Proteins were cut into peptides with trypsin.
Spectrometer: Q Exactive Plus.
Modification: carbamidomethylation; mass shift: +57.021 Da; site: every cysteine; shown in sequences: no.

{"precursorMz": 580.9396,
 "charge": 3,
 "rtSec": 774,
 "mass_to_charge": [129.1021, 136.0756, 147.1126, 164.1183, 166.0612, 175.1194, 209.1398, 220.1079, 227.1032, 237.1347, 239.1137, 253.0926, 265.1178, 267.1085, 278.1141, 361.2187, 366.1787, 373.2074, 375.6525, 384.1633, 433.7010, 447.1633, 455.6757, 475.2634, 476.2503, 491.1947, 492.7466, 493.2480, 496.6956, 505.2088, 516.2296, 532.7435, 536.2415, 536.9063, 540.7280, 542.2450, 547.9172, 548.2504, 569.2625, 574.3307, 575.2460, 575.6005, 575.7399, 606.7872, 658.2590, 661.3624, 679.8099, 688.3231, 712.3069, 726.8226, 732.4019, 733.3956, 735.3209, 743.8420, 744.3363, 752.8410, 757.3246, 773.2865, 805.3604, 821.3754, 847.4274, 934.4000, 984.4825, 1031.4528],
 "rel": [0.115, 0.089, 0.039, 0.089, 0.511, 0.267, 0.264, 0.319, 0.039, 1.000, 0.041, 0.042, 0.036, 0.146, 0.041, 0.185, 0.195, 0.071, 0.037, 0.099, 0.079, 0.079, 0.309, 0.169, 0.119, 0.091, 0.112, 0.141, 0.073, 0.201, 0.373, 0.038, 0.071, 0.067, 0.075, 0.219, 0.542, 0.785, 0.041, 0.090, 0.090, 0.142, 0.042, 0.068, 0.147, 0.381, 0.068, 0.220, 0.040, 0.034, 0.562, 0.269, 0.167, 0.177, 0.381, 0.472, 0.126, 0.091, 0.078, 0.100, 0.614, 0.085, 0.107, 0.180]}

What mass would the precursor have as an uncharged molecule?
The neutral mass is 1739.797 Da, from (m/z − 1.00728) × 3.

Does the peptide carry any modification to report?
No reportable modification.

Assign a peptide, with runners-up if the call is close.
  VHEYNNHDASVNSVR [0.99]

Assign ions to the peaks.
- y1 +R, 175.1194
- y3 +SV, 361.2187
- y4 +N, 475.2634
- y5 +V, 574.3307
- y6 +S, 661.3624
- y7 +A, 732.4019
- y8 +D, 847.4274
- y9 +H, 984.4825
- y9 2+, 492.7466
- y11 2+ +NN, 606.7872
- y12 2+ +Y, 688.3231
- y13 2+ +E, 752.8410
- y14 2+ +H, 821.3754
- y14 3+, 547.9172
- b2 +VH, 237.1347
- b3 +E, 366.1787
- b6 +YNN, 757.3246
- b8 2+ +HD, 505.2088
- b9 2+ +A, 540.7280
- y12-NH3 2+, 679.8099
- y13-H2O 2+, 743.8420
- y13-NH3 2+, 744.3363
- b8-NH3 2+, 496.6956
- b10-H2O 2+, 575.2460
- a2, 209.1398
- int. HE-CO, 239.1137
- int. HD, 253.0926
- int. HE, 267.1085
- int. YN, 278.1141
- imm. Y, 136.0756
- y14 3+ isotope, 548.2504